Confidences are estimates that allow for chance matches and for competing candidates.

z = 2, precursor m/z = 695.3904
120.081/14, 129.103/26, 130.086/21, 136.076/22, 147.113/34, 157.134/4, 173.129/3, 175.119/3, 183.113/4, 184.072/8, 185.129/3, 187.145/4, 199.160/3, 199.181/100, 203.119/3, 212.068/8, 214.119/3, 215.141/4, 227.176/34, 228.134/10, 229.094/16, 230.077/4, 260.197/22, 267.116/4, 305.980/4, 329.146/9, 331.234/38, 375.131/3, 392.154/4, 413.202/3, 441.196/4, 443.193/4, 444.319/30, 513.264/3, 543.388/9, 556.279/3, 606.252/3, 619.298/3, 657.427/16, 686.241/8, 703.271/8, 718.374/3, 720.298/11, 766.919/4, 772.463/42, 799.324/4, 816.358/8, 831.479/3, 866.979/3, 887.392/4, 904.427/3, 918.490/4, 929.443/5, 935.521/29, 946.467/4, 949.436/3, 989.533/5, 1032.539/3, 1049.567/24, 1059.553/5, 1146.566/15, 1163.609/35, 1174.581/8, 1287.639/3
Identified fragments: {"y1+": 147.113, "y2+": 260.197, "y3+": 331.234, "y4+": 444.319, "y5+": 543.388, "y6+": 657.427, "y7+": 772.463, "y8+": 935.521, "y9+": 1049.567, "y10+": 1163.609, "b2+": 227.176, "b8+": 946.467, "b9+": 1059.553, "y1-H2O+": 129.103, "y1-NH3+": 130.086, "y8-NH3+": 918.490, "y9-NH3+": 1032.539, "b8-NH3+": 929.443, "a2+": 199.181, "int(IA-CO)": 157.134, "int(IA)": 185.129, "int(NV)": 214.119, "int(LN)": 228.134, "int(NN)": 229.094, "int(DN)": 230.077, "int(DNV)": 329.146, "int(NNY)": 392.154, "Y immonium": 136.076}
Candidate sequences: {"LLNNYDNVIALK": "high"}
Mods: none
Molecular formula: C63H104N16O19
Calculated mass: 1388.7664 Da
Source protein: Pyridoxal phosphate-dependent transferase (CD630_25020, Q182I8)
Protein's organism: Clostridioides difficile
Measured neutral mass: 1388.766 Da

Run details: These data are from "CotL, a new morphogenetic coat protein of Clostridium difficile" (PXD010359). Organism: Clostridioides difficile 630. The sample: strain: 630; material: spores; extract: total spore proteins, urea 8 M. Proteins were proteolysed with trypsin. Recorded with HCD fragmentation (instrument: Q Exactive HF).